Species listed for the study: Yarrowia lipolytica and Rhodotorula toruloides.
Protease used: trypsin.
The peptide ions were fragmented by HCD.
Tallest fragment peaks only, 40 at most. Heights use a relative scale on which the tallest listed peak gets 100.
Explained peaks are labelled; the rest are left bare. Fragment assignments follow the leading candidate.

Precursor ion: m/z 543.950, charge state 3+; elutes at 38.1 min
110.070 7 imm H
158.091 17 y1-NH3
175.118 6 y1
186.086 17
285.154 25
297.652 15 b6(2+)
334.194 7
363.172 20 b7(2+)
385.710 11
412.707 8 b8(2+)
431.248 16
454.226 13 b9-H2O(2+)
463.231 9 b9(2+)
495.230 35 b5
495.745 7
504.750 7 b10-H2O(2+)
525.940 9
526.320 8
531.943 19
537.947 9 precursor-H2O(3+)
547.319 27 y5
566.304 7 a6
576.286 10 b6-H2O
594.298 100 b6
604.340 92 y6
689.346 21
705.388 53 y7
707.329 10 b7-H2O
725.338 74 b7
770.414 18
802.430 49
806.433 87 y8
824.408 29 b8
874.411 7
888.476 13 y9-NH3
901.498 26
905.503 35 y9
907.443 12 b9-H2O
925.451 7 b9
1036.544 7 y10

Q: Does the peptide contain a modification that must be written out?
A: No, there is none to report.

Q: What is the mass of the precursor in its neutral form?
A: Take the m/z, subtract 1.00728, multiply what remains by 3, and you get 1628.828 Da.

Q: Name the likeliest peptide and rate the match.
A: HTGAQVMVTTGGTTLR - 99%

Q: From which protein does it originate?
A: RNA helicase (FGENESH: predicted gene_18.30, A0A0K3CR90, Rhodotorula toruloides), residues 136 to 151; it is shared, with other genes numbering 1.

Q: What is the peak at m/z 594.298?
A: Peak m/z 594.298 -> b6: the first 6 residues (HTGAQV), charge 1+.

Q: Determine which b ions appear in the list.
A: b5, b6, b7, b8 and b9.

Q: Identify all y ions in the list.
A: y1, y5, y6, y7, y8, y9 and y10.